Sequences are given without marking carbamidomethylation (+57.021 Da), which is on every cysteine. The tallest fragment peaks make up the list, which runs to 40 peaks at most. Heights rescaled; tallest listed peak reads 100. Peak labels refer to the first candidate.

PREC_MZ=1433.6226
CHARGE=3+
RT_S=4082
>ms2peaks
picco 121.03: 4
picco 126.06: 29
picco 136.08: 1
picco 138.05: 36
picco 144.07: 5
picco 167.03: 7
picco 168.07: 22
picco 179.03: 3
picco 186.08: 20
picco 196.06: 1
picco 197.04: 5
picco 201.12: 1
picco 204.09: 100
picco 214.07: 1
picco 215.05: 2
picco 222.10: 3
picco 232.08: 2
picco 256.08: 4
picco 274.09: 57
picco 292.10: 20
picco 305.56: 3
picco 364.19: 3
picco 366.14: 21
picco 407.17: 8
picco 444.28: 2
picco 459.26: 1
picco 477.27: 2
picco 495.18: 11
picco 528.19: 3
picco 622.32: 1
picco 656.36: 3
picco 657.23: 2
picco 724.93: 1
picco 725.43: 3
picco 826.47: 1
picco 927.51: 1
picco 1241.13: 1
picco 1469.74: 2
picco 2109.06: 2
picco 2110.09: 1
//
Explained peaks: none made
Top candidate: no reliable match
Precursor neutral mass: 4297.846 Da

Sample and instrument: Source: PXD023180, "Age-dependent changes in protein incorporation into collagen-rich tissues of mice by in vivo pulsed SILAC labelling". The sample was sourced from Mus musculus. The sample: treatment: pulsed SILAC heavy lysine diet. Protein cleavage by trypsin. Fragmentation technique: HCD.